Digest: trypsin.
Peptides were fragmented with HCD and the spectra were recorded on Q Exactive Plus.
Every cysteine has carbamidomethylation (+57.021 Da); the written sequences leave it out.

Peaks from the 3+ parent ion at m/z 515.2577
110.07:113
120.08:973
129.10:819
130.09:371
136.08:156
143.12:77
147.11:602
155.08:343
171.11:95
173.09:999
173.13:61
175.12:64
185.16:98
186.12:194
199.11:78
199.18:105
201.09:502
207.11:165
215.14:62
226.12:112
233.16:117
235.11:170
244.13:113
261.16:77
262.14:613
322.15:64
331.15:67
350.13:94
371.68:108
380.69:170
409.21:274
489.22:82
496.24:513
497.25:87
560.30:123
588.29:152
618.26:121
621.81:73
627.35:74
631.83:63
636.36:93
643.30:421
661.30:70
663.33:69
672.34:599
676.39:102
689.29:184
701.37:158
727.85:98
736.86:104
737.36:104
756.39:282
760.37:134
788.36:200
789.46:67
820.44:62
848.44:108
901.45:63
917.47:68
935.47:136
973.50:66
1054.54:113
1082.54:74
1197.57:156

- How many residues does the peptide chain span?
  13 residues.

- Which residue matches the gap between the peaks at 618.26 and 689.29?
  The two peaks differ by 71.03; this matches alanine (A), residue mass 71.04.

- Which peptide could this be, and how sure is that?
  AETCRAVLFSFDK, probability 99%

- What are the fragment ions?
  y1 147.11
y2 262.14
y3 409.21
y4 496.24
y5 643.30
y5++ 322.15
y6 756.39
y10++ 621.81
y11++ 672.34
y12++ 736.86
b2 201.09
b5 618.26
b6 689.29
b8 901.45
y1-H2O 129.10
y1-NH3 130.09
y2-H2O 244.13
y11-H2O++ 663.33
y12-H2O++ 727.85
a2 173.09
internal AV-CO 143.12
internal AV 171.11
internal FS-CO 207.11
internal LF-CO 233.16
internal FS 235.11
internal LF 261.16
internal SFD 350.13
internal TCRA 489.22
immonium F 120.08
y12++ M+1 737.36